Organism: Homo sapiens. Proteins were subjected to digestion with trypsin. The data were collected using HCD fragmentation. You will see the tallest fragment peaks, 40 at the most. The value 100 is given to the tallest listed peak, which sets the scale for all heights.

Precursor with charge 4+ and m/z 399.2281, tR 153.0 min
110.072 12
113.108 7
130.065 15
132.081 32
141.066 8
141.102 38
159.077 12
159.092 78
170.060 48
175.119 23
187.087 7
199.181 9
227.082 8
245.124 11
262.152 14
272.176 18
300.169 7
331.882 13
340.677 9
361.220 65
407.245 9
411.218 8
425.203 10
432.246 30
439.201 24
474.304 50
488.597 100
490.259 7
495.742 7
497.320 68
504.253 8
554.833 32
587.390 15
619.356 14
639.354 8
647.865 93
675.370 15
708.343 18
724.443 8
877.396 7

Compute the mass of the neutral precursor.
1592.883 Da, i.e. (m/z − 1.00728) × 4.

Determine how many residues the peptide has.
Peptide length = 13 residues.

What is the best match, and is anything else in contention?
- IWGEDLRHLIVSR (confidence 99%)

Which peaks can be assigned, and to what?
110.072	H immonium
159.092	W immonium
175.119	y1
245.124	y2-NH3
262.152	y2
272.176	a2
300.169	b2
331.882	y8 3+
361.220	y3
432.246	y11 3+
474.304	y4
495.742	b8-NH3 2+
497.320	y8 2+
504.253	b8 2+
554.833	y9 2+
587.390	y5
619.356	y10 2+
639.354	y11-NH3 2+
647.865	y11 2+
724.443	y6

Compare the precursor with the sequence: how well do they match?
m/z calculated: 399.2270. Resulting error: +2.9 ppm.